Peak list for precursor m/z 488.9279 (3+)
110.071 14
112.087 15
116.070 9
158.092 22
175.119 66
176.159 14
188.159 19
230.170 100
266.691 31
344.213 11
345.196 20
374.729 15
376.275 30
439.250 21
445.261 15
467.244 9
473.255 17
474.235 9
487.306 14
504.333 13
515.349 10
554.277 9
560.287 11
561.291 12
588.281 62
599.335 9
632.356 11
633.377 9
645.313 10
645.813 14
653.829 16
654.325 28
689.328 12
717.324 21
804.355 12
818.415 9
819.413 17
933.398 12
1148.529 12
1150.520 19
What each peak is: 175.119 y1; 266.691 y2^2; 374.729 y4^2; 439.250 y5^2; 344.213 b1; 473.255 b2; 588.281 b3; 717.324 b4; 804.355 b5; 933.398 b6; 158.092 y1-NH3; 515.349 y2-NH3; 445.261 a2; 560.287 a3; 689.328 a4; 487.306 internal EK(+229.16); 112.087 R-NH3 immonium; 230.170 intact tag
Possible sequences:
  (+229.16)-NEN(+0.98)ESEK(+229.16)R	good
  (+229.16)-N(+0.98)ENESEK(+229.16)R	speculative
PTMs: a TMT 6/10/11-plex tag on the N-terminus, deamidation on N3 and a TMT 6/10/11-plex tag on K7
Calculated mass: 1463.7622 Da
Bond coverage: 7 of 7
Order taken from the database: none

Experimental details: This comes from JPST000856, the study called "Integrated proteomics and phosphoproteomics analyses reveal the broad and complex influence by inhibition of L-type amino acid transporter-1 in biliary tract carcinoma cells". Biological source: Homo sapiens. The digesting enzyme was trypsin. Spectra from Q Exactive.